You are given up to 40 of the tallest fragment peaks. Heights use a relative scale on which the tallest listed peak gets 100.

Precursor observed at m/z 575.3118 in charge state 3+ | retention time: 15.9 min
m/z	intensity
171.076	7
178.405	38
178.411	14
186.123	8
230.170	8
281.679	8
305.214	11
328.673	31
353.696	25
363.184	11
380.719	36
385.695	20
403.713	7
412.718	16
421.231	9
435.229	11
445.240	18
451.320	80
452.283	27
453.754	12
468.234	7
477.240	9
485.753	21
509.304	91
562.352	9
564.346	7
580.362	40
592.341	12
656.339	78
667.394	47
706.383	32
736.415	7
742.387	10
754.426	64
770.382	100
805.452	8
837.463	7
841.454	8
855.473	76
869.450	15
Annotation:
- 451.320: y1 +K(tmtpro)
- 580.362: y2 +E
- 667.394: y3 +S
- 754.426: y4 +S
- 855.473: y5 +T
- 452.283: b1 +(tmtpro)-F
- 509.304: b2 +G
- 656.339: b3 +M(ox)
- 770.382: b4 +N
- 869.450: b5 +V
- 562.352: y2-18
- 281.679: y2-18^2
- 736.415: y4-18
- 837.463: y5-18
- 592.341: b3-64
- 706.383: b4-64
- 805.452: b5-64
- 742.387: a4
- 841.454: a5
- 305.214: tag ion
Likeliest peptide: (tmtpro)-FGM(ox)NVTSSEK(tmtpro), 0.99
Mods: a TMTpro tag on the N-terminus, oxidation on M3 and a TMTpro tag on K10
Mass error: +1.6 ppm
Intensity explained: 70%
Backbone bonds with an ion: 9 of 9
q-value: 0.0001
Measured neutral mass: 1722.914 Da

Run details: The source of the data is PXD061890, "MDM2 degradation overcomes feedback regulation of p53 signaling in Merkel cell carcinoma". Organism of origin: Homo sapiens. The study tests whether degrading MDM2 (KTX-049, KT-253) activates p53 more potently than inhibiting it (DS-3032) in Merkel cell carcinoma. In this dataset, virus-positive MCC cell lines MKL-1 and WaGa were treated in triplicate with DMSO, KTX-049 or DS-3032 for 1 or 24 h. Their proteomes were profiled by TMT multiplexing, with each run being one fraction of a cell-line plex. Digestion protease: trypsin. Instrument: Orbitrap Fusion Lumos (fragmentation by HCD).